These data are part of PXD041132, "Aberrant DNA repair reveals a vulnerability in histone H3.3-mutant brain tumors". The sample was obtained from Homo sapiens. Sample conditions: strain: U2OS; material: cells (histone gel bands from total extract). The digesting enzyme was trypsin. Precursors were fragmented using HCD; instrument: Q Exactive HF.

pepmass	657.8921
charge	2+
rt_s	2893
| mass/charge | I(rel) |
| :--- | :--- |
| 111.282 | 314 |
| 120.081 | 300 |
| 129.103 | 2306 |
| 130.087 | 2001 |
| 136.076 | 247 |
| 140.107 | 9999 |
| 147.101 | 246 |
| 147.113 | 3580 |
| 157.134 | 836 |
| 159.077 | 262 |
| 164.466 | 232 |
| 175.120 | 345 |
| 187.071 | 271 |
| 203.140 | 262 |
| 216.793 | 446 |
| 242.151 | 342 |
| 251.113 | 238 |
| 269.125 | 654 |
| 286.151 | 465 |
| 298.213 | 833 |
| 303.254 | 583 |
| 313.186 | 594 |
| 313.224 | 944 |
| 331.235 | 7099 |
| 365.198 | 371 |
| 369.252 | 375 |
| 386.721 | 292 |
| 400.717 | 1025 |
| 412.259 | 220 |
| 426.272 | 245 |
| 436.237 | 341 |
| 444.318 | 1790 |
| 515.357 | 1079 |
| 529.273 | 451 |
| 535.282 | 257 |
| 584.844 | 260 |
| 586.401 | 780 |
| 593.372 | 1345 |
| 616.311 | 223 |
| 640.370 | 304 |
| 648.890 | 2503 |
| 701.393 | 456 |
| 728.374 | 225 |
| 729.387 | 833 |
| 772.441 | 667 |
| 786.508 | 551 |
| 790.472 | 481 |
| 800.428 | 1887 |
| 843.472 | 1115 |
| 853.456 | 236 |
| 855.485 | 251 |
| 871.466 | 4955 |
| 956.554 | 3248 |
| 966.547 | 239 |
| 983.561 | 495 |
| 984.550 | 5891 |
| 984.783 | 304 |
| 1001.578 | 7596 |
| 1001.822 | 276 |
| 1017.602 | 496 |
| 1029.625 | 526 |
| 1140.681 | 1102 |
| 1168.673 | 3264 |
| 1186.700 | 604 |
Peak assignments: 147.11 -> y1 | 331.24 -> y2 | 444.32 -> y3 | 515.36 -> y4 | 586.40 -> y5 | 786.51 -> y7 | 1029.63 -> y10 | 593.37 -> y11^2+ | 286.15 -> b2 | 529.27 -> b5 | 616.31 -> b6 | 729.39 -> b7 | 365.20 -> b7^2+ | 800.43 -> b8 | 400.72 -> b8^2+ | 871.47 -> b9 | 436.24 -> b9^2+ | 984.55 -> b10 | 1168.67 -> b11 | 584.84 -> b11^2+ | 129.10 -> y1-H2O | 130.09 -> y1-NH3 | 313.22 -> y2-H2O | 269.13 -> b2-NH3 | 853.46 -> b9-H2O | 966.55 -> b10-H2O | 701.39 -> a7 | 843.47 -> a9 | 956.55 -> a10 | 1140.68 -> a11 | 648.89 -> precursor-H2O^2+ | 298.21 -> LK[+56.0262] internal | 369.25 -> ALK[+56.0262] internal
Peptide candidates:
- ERSGVSLAALK[+56.0262]K [90%]
PTMs: propionylation on K11; Chemical formula: C57H103N17O18; Calculated monoisotopic mass: 1313.7667 Da; Precursor mass error: +2.2 ppm; Bond coverage: 9 of 11; Measured neutral mass: 1313.770 Da